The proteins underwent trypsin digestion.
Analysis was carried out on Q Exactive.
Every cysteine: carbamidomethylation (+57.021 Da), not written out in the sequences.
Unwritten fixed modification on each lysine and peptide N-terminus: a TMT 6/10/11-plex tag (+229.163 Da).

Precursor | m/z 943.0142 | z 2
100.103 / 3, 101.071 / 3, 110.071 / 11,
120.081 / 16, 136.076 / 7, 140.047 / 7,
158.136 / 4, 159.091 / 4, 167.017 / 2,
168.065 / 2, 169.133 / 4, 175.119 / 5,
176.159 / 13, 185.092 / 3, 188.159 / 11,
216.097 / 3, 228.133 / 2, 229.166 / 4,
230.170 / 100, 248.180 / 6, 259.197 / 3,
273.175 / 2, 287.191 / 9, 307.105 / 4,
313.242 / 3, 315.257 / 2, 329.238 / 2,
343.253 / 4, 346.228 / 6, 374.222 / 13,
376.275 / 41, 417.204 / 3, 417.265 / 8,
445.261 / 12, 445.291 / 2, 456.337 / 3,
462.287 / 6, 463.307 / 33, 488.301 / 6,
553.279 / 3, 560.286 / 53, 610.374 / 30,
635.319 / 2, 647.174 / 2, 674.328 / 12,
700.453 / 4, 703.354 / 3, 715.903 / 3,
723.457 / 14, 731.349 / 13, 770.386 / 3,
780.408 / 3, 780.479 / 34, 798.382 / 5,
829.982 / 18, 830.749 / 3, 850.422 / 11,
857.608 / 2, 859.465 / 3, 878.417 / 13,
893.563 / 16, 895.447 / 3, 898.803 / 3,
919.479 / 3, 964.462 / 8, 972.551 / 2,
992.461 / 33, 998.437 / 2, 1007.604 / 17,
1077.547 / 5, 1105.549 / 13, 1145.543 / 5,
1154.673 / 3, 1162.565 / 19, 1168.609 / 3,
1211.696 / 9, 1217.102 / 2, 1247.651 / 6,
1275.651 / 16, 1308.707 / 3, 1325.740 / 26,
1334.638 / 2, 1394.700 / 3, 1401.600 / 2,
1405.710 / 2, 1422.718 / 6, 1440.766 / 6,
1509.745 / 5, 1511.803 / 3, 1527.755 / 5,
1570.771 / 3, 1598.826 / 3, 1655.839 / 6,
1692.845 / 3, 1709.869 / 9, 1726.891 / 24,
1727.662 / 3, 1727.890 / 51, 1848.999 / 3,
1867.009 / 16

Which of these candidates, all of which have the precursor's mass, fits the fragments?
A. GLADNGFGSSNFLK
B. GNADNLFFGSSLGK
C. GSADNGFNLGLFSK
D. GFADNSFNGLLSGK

Answer: C
b and y ion matches: 4 for A, 4 for B, 26 for C and 4 for D.

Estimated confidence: firm, 99%
Annotated peaks: 376.275 (y1) | 463.307 (y2) | 610.374 (y3) | 723.457 (y4) | 780.479 (y5) | 893.563 (y6) | 1007.604 (y7) | 1154.673 (y8) | 1211.696 (y9) | 1325.740 (y10) | 1440.766 (y11) | 1511.803 (y12) | 1598.826 (y13) | 287.191 (b1) | 374.222 (b2) | 445.261 (b3) | 560.286 (b4) | 674.328 (b5) | 731.349 (b6) | 878.417 (b7) | 992.461 (b8) | 1105.549 (b9) | 1162.565 (b10) | 1275.651 (b11) | 1422.718 (b12) | 1509.745 (b13) | 1308.707 (y10-NH3) | 1145.543 (b10-NH3) | 259.197 (a1) | 346.228 (a2) | 417.265 (a3) | 703.354 (a6) | 850.422 (a7) | 964.462 (a8) | 1077.547 (a9) | 1247.651 (a11) | 228.133 (int(NL)) | 120.081 (F immonium) | 230.170 (cleaved tag)